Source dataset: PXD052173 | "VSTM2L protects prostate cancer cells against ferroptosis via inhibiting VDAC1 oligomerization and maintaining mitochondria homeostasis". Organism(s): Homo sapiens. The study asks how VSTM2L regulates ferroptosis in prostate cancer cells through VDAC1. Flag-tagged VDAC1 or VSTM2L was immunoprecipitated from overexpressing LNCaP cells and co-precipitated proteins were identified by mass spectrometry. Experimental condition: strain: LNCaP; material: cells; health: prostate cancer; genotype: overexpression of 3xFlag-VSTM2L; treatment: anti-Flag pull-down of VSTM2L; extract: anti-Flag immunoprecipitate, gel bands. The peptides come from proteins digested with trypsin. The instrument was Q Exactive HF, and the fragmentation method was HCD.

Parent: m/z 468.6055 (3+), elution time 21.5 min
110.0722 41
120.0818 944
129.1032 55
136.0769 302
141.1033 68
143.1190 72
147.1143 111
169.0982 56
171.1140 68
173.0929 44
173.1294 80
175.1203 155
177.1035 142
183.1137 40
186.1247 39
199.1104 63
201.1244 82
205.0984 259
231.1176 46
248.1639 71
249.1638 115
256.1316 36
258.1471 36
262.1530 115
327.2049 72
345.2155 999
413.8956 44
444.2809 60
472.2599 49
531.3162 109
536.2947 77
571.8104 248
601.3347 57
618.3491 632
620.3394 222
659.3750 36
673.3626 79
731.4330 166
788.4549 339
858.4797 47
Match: YIGIVK(+57.02)QAGLER
Est. probability: 40%
What each peak is:
m/z 175.1203: y1
m/z 673.3626: y6
m/z 858.4797: y7
m/z 731.4330: b6
m/z 249.1638: a2
m/z 136.0769: immonium Y